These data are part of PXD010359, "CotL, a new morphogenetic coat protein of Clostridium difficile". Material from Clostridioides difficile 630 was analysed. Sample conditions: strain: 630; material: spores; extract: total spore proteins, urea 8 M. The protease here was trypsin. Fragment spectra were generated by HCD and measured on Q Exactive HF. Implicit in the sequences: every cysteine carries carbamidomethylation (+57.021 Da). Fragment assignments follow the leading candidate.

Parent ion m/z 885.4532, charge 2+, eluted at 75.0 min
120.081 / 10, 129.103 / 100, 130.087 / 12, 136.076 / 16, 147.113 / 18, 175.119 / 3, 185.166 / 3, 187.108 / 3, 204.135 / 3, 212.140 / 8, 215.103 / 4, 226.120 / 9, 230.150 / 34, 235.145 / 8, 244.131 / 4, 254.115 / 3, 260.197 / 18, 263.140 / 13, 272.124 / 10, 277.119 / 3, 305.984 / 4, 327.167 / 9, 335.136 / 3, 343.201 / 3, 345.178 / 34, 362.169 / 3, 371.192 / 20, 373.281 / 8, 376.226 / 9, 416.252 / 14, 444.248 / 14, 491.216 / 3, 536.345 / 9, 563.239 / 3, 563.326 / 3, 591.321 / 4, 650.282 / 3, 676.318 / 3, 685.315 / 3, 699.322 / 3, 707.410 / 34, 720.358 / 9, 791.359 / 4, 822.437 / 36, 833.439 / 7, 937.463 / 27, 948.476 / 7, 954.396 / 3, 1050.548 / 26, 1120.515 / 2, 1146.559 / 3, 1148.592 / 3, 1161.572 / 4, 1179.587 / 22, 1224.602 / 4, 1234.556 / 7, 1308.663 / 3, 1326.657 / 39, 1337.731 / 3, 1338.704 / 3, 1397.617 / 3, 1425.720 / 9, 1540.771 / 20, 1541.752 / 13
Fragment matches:
- y1, 147.11
- y2, 260.20
- y3, 373.28
- y4, 536.35
- y6, 707.41
- y7, 822.44
- y8, 937.46
- y9, 1050.55
- y10, 1179.59
- y11, 1326.66
- y12, 1425.72
- y13, 1540.77
- b2, 230.15
- b3, 345.18
- b4, 444.25
- b5, 591.32
- b6, 720.36
- b7, 833.44
- b8, 948.48
- b10, 1120.52
- b11, 1234.56
- b12, 1397.62
- b12^2+, 699.32
- y1-H2O, 129.10
- y1-NH3, 130.09
- y10-H2O, 1161.57
- y11-H2O, 1308.66
- b2-H2O, 212.14
- b3-H2O, 327.17
- a4, 416.25
- int(DV-CO), 187.11
- int(DV), 215.10
- int(KD), 244.13
- int(FE), 277.12
- int(GNY), 335.14
- int(KDV), 343.20
- int(DVF), 362.17
- int(DVFE), 491.22
- immonium F, 120.08
- immonium Y, 136.08
Potential peptides: {"TKDVFELDN(deam)GNYLLK": "very strong"}
Modifications: deamidation on N9; Chemical formula: C80H124N18O27; Calculated monoisotopic mass: 1768.8883 Da; Precursor mass error: +2.0 ppm; Matched intensity: 82%; Cleavages seen: 13 of 14; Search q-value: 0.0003; Precursor neutral mass: 1768.892 Da; Residues the ladder does not order: T1-K2